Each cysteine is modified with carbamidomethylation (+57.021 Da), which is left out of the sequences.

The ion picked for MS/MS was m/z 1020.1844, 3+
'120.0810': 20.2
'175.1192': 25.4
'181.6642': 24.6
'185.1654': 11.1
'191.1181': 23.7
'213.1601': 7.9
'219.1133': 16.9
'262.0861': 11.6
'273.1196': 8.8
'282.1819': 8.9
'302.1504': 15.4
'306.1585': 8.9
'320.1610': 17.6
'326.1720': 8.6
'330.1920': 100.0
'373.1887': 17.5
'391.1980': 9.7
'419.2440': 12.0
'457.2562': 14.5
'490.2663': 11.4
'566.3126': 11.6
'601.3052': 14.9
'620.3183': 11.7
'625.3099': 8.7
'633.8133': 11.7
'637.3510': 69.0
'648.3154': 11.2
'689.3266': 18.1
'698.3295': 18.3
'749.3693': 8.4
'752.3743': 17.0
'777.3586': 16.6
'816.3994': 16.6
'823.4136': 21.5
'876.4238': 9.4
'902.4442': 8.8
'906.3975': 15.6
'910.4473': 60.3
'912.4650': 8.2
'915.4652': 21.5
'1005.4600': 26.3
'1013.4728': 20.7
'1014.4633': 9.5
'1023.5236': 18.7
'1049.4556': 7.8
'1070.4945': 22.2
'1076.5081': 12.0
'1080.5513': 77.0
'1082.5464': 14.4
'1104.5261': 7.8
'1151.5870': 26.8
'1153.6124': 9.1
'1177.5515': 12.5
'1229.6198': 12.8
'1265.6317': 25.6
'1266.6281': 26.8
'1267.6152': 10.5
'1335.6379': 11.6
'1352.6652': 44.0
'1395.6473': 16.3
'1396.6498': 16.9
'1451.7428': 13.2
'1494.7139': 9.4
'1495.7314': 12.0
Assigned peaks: y1 = 175.1192 | y2 = 306.1585 | y3 = 419.2440 | y4 = 566.3126 | y5 = 637.3510 | y6 = 752.3743 | y7 = 823.4136 | y8 = 910.4473 | y9 = 1023.5236 | y10 = 1080.5513 | y11 = 1151.5870 | y12 = 1265.6317 | y13 = 1352.6652 | y14 = 1451.7428 | b2 = 219.1133 | b3 = 320.1610 | b4 = 391.1980 | b5 = 490.2663 | b9 = 1013.4728 | b10 = 1070.4945 | b12++ = 633.8133 | b13 = 1395.6473 | b13++ = 698.3295 | b14 = 1494.7139 | y5-NH3 = 620.3183 | y13-NH3 = 1335.6379 | b3-H2O = 302.1504 | b4-H2O = 373.1887 | b6-H2O = 601.3052 | b13-H2O++ = 689.3266 | a2 = 191.1181 | int. VL-CO = 185.1654 | int. VL = 213.1601 | int. SNA = 273.1196 | int. PVE = 326.1720 | imm(F) = 120.0810 | y12 iso1 = 1266.6281 | b13 iso1 = 1396.6498
Candidates: {"AFTAVEEHQGPVEVLVSNAGLSADAFLMR": "99%"}
Calculated mass: 3057.5230 Da
Matched intensity: 66%
Backbone bonds with an ion: 23 of 28
Protein match: 3-oxoacyl-[acyl-carrier-protein] reductase MabA (mabA, P9WGT3)
Neutral mass: 3057.531 Da
Order taken from the database: A1-F2, E6-Q9, P11-V12

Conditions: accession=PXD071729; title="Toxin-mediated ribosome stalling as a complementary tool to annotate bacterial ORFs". Organism: Mycobacterium tuberculosis H37Rv. The proteins were cleaved with trypsin. Acquisition instrument: Orbitrap Eclipse.